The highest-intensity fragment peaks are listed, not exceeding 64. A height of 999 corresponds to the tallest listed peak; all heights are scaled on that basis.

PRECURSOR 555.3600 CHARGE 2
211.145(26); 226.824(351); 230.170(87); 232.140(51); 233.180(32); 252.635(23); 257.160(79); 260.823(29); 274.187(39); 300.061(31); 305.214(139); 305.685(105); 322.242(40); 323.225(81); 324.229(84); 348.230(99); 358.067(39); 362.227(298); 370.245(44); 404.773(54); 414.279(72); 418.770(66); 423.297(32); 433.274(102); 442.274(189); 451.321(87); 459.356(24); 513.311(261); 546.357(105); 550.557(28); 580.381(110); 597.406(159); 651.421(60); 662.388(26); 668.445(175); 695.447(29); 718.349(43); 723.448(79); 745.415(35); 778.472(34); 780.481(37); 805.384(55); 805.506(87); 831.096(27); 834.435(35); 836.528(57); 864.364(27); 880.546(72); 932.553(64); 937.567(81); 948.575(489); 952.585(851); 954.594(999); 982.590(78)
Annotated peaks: 274.187 [y2 +VR] | 597.406 [y5 +PLL] | 668.445 [y6 +A] | 442.274 [b1 +(tmtpro)-H] | 513.311 [b2 +A] | 723.448 [b4 +PL] | 362.227 [b4^2+] | 836.528 [b5 +L] | 418.770 [b5^2+] | 257.160 [y2-NH3] | 370.245 [y3-NH3] | 580.381 [y5-NH3] | 651.421 [y6-NH3] | 414.279 [a1] | 546.357 [p-H2O^2+] | 324.229 [internal PLL] | 423.297 [internal PLLV] | 305.214 [cleaved tag]
Assignment: (tmtpro)-HAPLLVR [85%] or something else [15%]
Mods: a TMTpro tag on the N-terminus
Monoisotopic mass: 1108.7042 Da
Error: +1.2 ppm
Matched intensity: 32%
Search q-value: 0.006
Measured neutral mass: 1108.705 Da
Order not shown by the fragments: P3-L4, V6-R7

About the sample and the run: Protease: trypsin. Spectra from Orbitrap Fusion Lumos.